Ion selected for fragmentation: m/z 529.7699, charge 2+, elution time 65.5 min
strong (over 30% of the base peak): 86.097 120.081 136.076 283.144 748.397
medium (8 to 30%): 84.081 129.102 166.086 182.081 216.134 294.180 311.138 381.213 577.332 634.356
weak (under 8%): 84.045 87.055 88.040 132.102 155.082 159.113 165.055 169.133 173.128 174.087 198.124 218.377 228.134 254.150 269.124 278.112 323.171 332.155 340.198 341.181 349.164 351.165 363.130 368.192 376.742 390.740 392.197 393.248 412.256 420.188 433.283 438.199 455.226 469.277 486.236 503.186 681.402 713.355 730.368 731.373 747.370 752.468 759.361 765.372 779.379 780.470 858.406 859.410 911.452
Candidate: FYNGPVSKF
Estimated confidence: 99%
Chemical formula: C52H71N11O13
Theoretical neutral mass: 1057.5233 Da
Precursor error: +1.9 ppm
Explained intensity: 68%
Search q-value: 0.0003
Taxon: Homo sapiens
Observed mass: 1057.525 Da
Fragment assignments:
mz,ion
84.081,imm K-NH3
87.055,imm N
120.081,imm F
136.076,imm Y
155.082,int GP
166.086,y1
198.124,int SK-H2O
216.134,int SK
254.150,int GPV
269.124,int NGP
278.112,int YN
283.144,a2
294.180,y2
311.138,b2
341.181,int GPVS
368.192,int NGPV
381.213,y3
412.256,int PVSK
577.332,y5
634.356,y6
731.373,y7-NH3
748.397,y7
911.452,y8

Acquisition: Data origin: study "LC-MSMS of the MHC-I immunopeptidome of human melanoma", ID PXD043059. The origin of the sample is Homo sapiens. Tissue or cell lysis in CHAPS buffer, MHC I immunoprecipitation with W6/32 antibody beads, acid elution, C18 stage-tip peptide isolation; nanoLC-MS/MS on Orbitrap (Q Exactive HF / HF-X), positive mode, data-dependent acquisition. Digestion protocol: none (no protease).